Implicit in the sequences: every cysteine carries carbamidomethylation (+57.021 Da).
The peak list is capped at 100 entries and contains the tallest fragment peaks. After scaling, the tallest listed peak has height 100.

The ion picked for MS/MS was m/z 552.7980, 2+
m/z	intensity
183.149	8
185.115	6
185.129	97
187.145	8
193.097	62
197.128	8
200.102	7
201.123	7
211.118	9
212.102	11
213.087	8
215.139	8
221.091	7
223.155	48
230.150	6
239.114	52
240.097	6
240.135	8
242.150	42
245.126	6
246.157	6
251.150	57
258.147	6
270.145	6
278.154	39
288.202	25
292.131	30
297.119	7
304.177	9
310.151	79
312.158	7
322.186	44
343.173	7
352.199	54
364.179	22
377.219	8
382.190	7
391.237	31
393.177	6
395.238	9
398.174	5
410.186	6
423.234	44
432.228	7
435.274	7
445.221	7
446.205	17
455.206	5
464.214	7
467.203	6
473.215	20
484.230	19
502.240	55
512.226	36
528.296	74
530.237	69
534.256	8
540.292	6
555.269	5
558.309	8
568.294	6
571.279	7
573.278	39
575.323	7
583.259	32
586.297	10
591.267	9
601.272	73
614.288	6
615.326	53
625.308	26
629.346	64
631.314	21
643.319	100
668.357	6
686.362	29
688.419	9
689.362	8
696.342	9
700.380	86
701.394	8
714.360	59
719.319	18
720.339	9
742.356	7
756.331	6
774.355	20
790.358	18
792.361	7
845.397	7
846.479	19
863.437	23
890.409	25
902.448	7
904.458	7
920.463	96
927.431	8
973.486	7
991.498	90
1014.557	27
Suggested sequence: IAGYATHIMK
Conf.: 99%
Formula: C50H81N13O13S
Calculated monoisotopic mass: 1103.5798 Da
Error: +1.5 ppm
Share of listed intensity explained: 43%
Backbone bonds with an ion: 8 of 9
Order not fixed by the main ion series: M9-K10
Fragment annotation: 185.129 is b2 | 920.463 is y8 | 991.498 is y9 | 700.380 is y6 | 310.151 is internal ATH | 528.296 is y4 | 629.346 is y5 | 714.360 is b7 | 352.199 is internal THI | 423.234 is internal ATHI | 242.150 is b3 | 278.154 is y2 | 391.237 is y3 | 292.131 is internal AGY | 686.362 is a7 | 863.437 is y7 | 473.215 is internal YATH | 696.342 is b7-H2O | 432.228 is y7²⁺ | 382.190 is internal HIM | 973.486 is y9-H2O | 902.448 is y8-H2O | 393.177 is internal GYAT

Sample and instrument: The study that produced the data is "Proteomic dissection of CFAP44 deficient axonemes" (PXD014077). The specimen is from Leishmania mexicana MHOM/GT/2001/U1103. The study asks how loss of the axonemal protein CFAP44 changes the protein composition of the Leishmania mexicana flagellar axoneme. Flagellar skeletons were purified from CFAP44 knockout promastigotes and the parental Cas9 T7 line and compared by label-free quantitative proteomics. Conditions of this sample: strain: MHOM/GT/2001/U1103 Cas9 T7; material: flagellar skeletons (axonemes) of promastigotes; genotype: parental (Cas9 T7); extract: detergent- and salt-insoluble flagellar skeleton fraction. Protease: trypsin. Tandem mass spectra were obtained on Q Exactive by means of HCD fragmentation.